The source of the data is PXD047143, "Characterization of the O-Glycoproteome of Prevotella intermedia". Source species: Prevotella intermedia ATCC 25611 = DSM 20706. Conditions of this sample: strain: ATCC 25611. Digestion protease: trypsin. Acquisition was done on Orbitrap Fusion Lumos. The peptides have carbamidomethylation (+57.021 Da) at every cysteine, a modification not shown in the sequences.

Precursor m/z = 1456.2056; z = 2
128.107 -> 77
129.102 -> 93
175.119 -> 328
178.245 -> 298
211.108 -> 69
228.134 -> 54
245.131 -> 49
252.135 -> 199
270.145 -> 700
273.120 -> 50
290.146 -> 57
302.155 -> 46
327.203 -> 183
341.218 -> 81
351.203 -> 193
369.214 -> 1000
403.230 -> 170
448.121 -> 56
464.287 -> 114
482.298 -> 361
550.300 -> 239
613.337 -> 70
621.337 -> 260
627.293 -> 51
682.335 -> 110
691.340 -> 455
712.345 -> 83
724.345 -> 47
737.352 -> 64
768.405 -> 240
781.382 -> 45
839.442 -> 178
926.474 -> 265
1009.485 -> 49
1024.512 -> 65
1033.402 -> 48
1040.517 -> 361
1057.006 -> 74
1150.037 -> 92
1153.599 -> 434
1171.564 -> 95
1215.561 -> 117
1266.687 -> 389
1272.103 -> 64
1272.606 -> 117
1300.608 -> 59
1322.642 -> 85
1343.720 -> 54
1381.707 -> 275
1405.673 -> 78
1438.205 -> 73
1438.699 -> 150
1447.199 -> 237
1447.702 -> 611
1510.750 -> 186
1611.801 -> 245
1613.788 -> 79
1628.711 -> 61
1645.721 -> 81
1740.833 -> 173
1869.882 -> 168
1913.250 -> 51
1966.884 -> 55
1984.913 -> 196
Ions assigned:
m/z 128.11: a_1
m/z 175.12: y_1
m/z 228.13: internal LN
m/z 245.13: internal LM
m/z 252.14: b_2-H2O
m/z 270.15: b_2
m/z 273.12: y_2-NH3
m/z 290.15: y_2
m/z 302.16: internal LMG
m/z 327.20: internal NVL
m/z 341.22: a_3
m/z 351.20: b_3-H2O
m/z 369.21: b_3
m/z 403.23: y_3
m/z 464.29: b_4-H2O
m/z 482.30: b_4
m/z 550.30: y_4
m/z 613.34: b_5
m/z 621.34: y_5
m/z 768.41: y_6
m/z 839.44: y_7
m/z 926.47: y_8
m/z 1024.51: b_9-H2O
m/z 1040.52: y_9
m/z 1057.01: y_18 2+
m/z 1150.04: y_20 2+
m/z 1153.60: y_10
m/z 1171.56: b_10
m/z 1215.56: y_21 2+
m/z 1266.69: y_11
m/z 1272.10: y_22 2+
m/z 1272.61: a_11
m/z 1300.61: b_11
m/z 1381.71: y_12
m/z 1447.20: p-H2O 2+
m/z 1447.70: p-NH3 2+
m/z 1510.75: y_13
m/z 1611.80: y_14
m/z 1628.71: b_14-NH3
m/z 1645.72: b_14
m/z 1740.83: y_15
m/z 1869.88: y_16
m/z 1966.88: y_17-H2O
m/z 1984.91: y_17
Sequences that fit:
1. [Acetyl]-LNVLMGEKDEETEDILNSAFAFLDR (prob. 85%)
2. anything else (prob. 15%)
Modifications: acetylation on the N-terminus | Chemical formula: C127H199N31O45S | Monoisotopic mass: 2910.3957 Da | Precursor error: +0.3 ppm | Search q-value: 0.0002 | Neutral mass: 2910.397 Da | Order taken from the database: L1-N2, G6-E7